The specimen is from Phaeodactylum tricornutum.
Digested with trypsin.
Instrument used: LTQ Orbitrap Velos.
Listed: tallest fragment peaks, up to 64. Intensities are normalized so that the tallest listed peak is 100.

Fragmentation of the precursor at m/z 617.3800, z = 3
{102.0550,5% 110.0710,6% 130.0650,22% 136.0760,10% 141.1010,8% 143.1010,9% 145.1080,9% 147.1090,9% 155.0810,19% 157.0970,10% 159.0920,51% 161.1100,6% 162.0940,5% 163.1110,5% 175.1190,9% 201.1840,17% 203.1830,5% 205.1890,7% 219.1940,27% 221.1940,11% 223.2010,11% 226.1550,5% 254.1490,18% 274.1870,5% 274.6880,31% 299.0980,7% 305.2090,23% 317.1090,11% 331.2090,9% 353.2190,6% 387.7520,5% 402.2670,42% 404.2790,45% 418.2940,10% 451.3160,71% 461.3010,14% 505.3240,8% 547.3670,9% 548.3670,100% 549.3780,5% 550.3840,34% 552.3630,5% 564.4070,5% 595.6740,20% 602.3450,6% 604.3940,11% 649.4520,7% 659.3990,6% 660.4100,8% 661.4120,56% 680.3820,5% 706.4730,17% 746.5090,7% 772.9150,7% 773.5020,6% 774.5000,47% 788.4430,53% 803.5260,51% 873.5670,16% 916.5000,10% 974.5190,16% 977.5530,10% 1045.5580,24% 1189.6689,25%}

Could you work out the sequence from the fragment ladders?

The uncharged mass of the precursor at m/z 617.3800 (3+) is 1849.118 Da.

With water plus a proton (19.018) as the starting point, the y ladder from the C-terminus reads:
y1 451.3160: +432.2982 = K(+304.21)
y2 548.3670: +97.0510 = P
y ion 977.5530: +429.1860 = a stretch that the mass alone does not identify
Delta (MH+ - last y): 872.57 = a stretch that the mass alone does not identify

b ladder (N-terminus first), start = proton (1.007):
b1 404.2790: +403.2717 = V with the terminal +304.21
b2 505.3240: +101.0450 = T
b3 604.3940: +99.0700 = V
b4 661.4120: +57.0180 = G
b5 774.5000: +113.0880 = L/I
b6 873.5670: +99.0670 = V
b ion 1189.6689: +316.1019 = a stretch that the mass alone does not identify
MH+ minus water minus the last b ion: 642.45 = a stretch that the mass alone does not identify

From b 1189.6689, y 548.3670 and the neutral mass: 113.10 = L/I

What the steps support is (+304.21)-VTVGLV<316.1019>LPK(+304.21); they leave the rest open. Read L as L or I.

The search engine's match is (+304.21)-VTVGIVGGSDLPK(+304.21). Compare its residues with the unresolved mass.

The gap of 316.1019 is GGSD, calculated 316.102.
Total: 1849.113 Da calculated, 1849.118 Da from the precursor.

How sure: near certain
Peak labels:
548.37 → y_2
451.32 → y_1
661.41 → b_4
774.50 → b_5
404.28 → b_1
274.69 → y_2^2+
1189.67 → b_10
305.21 → intact tag
873.57 → b_6
317.11 → internal GGSD
604.39 → b_3
977.55 → y_7
505.32 → b_2
746.51 → a_5